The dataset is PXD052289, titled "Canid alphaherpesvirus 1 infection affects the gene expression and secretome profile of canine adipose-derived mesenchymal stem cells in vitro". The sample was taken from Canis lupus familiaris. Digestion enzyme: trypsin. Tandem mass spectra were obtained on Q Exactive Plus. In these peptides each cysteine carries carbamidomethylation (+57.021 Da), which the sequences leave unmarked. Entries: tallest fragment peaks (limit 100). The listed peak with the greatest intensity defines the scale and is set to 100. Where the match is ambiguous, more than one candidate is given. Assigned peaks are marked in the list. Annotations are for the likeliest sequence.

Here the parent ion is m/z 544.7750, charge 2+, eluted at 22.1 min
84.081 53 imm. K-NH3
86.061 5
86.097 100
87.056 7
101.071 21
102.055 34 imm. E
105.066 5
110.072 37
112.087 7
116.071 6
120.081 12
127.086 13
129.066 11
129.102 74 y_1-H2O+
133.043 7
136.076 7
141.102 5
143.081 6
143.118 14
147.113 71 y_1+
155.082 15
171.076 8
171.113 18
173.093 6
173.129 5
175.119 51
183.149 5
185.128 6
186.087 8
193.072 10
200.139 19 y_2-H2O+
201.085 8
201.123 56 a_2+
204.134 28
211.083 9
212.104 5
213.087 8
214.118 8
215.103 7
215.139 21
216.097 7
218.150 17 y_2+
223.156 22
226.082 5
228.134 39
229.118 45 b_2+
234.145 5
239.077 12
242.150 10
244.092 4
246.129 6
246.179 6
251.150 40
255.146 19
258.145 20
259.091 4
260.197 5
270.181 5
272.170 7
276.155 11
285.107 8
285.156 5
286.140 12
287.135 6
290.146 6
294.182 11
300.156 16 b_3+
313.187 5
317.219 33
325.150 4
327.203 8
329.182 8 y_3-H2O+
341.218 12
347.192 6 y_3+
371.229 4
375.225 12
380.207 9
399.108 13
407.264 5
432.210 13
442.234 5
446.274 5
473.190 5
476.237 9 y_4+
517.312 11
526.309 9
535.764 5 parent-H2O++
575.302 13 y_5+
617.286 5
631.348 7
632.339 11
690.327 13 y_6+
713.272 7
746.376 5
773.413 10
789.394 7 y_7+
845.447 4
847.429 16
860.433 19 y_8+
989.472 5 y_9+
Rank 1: VEAVDVEEAK (very strong)
Elemental formula: C46H77N11O19 | Theoretical neutral mass: 1087.5397 Da | Intensity explained: 32% | Bond coverage: 9 of 9 | Residues the ladder does not order: none